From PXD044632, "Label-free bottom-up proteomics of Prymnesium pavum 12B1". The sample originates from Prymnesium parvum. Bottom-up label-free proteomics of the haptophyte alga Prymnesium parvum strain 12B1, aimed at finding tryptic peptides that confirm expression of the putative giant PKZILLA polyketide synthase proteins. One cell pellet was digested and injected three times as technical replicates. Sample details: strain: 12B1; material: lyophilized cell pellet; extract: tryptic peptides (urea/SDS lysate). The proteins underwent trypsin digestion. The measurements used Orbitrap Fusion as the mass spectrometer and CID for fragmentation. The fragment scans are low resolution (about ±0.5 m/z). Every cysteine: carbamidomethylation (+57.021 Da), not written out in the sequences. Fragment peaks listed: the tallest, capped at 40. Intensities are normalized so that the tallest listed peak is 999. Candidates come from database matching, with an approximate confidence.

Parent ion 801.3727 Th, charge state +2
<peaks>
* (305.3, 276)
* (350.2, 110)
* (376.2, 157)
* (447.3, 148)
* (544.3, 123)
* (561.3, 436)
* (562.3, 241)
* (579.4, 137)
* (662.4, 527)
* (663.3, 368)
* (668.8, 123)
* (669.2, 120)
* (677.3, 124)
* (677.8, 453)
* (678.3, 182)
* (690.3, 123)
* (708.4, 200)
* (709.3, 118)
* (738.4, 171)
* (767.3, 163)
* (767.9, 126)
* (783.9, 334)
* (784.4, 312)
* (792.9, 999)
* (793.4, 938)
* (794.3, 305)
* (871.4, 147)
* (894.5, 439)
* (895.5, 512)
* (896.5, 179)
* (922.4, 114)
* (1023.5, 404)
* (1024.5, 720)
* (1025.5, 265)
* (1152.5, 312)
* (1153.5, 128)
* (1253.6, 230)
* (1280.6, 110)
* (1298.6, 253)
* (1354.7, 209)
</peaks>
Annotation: y8 = 793.4 | y7 = 662.4 | y13²⁺ = 677.8 | y9 = 894.5 | y6 = 561.3 | y10 = 1023.5 | y8 isotope = 794.3 | y3 = 305.3 | b6 = 708.4 | y4 = 376.2 | y5 = 447.3 | b5 = 579.4 | y6-NH3 = 544.3 | b6-H2O = 690.3 | b6 isotope = 709.3 | b8-H2O = 922.4 | b3 = 350.2 | b12-NH3 = 1280.6
Suggested sequence: TFTTQETMTNAASAK - 99%
Modifications: none | Formula: C66H108N18O26S | Calculated monoisotopic mass: 1600.7403 Da | Precursor mass error: -5.9 ppm | Intensity explained: 45% | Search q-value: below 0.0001 | From protein: Glucose-6-phosphate isomerase (AB1Y20_002933, A0AB34JAH5) | Location: 224-238 | Protein's organism: Prymnesium parvum | Neutral mass: 1600.731 Da